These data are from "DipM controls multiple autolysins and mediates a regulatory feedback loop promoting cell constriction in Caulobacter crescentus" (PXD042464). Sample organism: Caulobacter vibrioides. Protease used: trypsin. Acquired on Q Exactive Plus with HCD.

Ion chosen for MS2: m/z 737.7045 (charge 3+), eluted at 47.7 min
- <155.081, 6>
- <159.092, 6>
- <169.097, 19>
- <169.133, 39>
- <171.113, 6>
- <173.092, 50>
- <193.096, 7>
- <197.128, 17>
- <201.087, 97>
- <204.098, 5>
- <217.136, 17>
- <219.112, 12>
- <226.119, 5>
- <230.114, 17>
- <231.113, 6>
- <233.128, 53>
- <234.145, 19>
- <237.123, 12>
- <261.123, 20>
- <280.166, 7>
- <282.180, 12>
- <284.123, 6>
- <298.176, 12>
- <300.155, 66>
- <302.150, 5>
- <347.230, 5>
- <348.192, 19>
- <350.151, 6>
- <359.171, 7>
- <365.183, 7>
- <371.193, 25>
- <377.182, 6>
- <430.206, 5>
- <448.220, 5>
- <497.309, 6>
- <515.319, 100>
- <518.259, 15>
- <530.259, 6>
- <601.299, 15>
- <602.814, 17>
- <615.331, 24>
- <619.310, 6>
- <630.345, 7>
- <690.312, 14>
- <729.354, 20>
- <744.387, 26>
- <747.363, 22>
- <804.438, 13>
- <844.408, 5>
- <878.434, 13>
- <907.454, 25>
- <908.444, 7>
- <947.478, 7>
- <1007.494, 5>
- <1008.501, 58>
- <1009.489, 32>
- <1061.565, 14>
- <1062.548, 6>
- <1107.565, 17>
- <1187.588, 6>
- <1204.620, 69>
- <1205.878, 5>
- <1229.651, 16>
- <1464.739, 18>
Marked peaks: {"PA internal": 169.097, "PV-CO internal": 169.133, "VA internal": 171.113, "a2": 173.092, "PV internal": 197.128, "b2": 201.087, "AF internal": 219.112, "QP internal": 226.119, "TQ internal": 230.114, "PY-CO internal": 233.128, "y2": 234.145, "PY internal": 261.123, "PVT-H2O internal": 280.166, "PAL internal": 282.180, "DPA internal": 284.123, "PVT internal": 298.176, "b3": 300.155, "y3": 347.230, "FTQ-H2O internal": 359.171, "b4": 371.193, "FTQ internal": 377.182, "AFTQ internal": 448.220, "y5-H2O": 497.309, "y5": 515.319, "b5": 518.259, "b6-H2O": 601.299, "y11 2+": 602.814, "b6": 619.310, "y6": 630.345, "PVTYND internal": 690.312, "b7-H2O": 729.354, "y7": 744.387, "b7": 747.363, "b8": 844.408, "y8": 907.454, "y17-H2O 2+": 947.478, "b9": 1007.494, "y9": 1008.501, "y10": 1107.565, "y11-NH3": 1187.588, "y11": 1204.620, "y13": 1464.739}
Best hit: AEVAFTQPYPVTYNDPALSK
Certainty: near certain, 99%
Lower-ranked matches: none close
PTMs: none | Molecular formula: C102H151N23O32 | Calculated monoisotopic mass: 2210.0895 Da | Bonds covered: 16 of 19 | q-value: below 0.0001 | Source protein: N-acyl-L-amino acid amidohydrolase (CCNA_02540, A0A0H3C9C6) | Species: Caulobacter vibrioides | Observed mass: 2210.092 Da | Order not shown by the fragments: A1-E2, P16-A17, S19-K20